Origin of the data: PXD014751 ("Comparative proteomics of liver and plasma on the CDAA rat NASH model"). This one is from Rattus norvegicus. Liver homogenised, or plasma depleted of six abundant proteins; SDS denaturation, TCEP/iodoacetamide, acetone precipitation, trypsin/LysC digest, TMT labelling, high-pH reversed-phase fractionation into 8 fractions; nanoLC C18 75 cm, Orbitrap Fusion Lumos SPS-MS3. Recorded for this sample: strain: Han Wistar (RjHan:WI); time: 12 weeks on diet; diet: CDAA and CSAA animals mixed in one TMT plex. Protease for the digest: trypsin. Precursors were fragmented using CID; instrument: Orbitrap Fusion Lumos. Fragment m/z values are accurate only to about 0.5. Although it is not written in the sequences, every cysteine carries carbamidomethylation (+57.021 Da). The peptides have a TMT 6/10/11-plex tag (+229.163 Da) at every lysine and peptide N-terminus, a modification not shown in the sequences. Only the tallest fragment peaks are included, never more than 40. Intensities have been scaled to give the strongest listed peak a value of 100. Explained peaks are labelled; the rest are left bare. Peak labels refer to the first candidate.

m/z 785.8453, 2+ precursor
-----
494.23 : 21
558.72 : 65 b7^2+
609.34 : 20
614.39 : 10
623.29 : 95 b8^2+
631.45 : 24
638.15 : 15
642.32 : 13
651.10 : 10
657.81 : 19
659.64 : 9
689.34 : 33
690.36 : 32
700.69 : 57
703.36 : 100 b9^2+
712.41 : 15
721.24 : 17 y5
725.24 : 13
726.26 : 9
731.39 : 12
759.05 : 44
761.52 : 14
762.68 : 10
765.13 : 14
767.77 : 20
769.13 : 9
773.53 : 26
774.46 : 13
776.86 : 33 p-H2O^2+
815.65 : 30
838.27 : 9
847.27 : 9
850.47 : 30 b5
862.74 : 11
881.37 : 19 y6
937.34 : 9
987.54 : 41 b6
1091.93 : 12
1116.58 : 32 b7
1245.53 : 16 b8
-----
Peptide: LFAECHEECF
ID confidence: secure, 99%
Chemical formula: C66[13C]4H100N15[15N]O21S2 | Matched intensity: 45% | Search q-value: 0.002 | From protein: OCIA domain-containing protein 1 (Ociad1, Q5XIG4) | Protein positions: 34-43 | Taxon: Rattus norvegicus | Precursor neutral mass: 1569.676 Da | Peptide ends: one end was not made by the enzyme | Residues whose order the peaks leave open: L1-E4